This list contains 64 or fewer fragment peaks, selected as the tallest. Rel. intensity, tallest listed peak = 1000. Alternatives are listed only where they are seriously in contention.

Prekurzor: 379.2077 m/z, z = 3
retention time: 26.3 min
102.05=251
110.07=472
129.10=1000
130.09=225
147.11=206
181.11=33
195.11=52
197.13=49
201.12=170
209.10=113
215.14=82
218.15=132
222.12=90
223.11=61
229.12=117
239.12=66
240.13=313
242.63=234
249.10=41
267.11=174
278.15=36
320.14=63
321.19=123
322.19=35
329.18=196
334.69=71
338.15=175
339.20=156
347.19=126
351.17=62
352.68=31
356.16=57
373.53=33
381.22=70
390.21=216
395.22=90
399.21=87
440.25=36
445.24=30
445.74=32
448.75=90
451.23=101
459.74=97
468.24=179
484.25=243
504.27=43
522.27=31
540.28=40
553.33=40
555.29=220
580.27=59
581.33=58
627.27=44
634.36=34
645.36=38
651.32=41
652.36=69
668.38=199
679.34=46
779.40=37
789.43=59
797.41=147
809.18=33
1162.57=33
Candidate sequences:
#1 [Gln->pyro-Glu]-QKVELAHEAK (99%)
Molecular formula: C50H82N14O16 | Share of listed intensity explained: 88% | Bonds covered: 8 of 9 | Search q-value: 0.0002 | Measured neutral mass: 1134.601 Da | Order taken from the database: Q1-K2
What each peak is: 102.05 = immonium E | 110.07 = immonium H | 129.10 = y1-H2O | 130.09 = y1-NH3 | 147.11 = y1 | 181.11 = AH-CO internal | 201.12 = y2-NH3 | 209.10 = AH internal | 218.15 = y2 | 222.12 = b2-H2O | 223.11 = b2-NH3 | 229.12 = VE internal | 240.13 = b2 | 242.63 = y4 2+ | 249.10 = HE-H2O internal | 267.11 = HE internal | 278.15 = y5 2+ | 320.14 = AHE-H2O internal | 321.19 = b3-H2O | 322.19 = LAH internal | 329.18 = y3-H2O | 334.69 = y6 2+ | 338.15 = AHE internal | 339.20 = b3 | 347.19 = y3 | 373.53 = parent-NH3 3+ | 390.21 = y7-H2O 2+ | 395.22 = b7 2+ | 399.21 = y7 2+ | 440.25 = a4 | 448.75 = y8 2+ | 451.23 = b8-NH3 2+ | 459.74 = b8 2+ | 468.24 = b4 | 484.25 = y4 | 553.33 = a5 | 555.29 = y5 | 581.33 = b5 | 634.36 = b6-H2O | 652.36 = b6 | 668.38 = y6 | 779.40 = y7-H2O | 789.43 = b7 | 797.41 = y7

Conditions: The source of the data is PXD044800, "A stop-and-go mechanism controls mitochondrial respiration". Sample source (organism): Saccharomyces cerevisiae. Sample conditions: material: mitochondria. Enzyme used for proteolysis: trypsin. Mass spectrometer used: Orbitrap Exploris 480.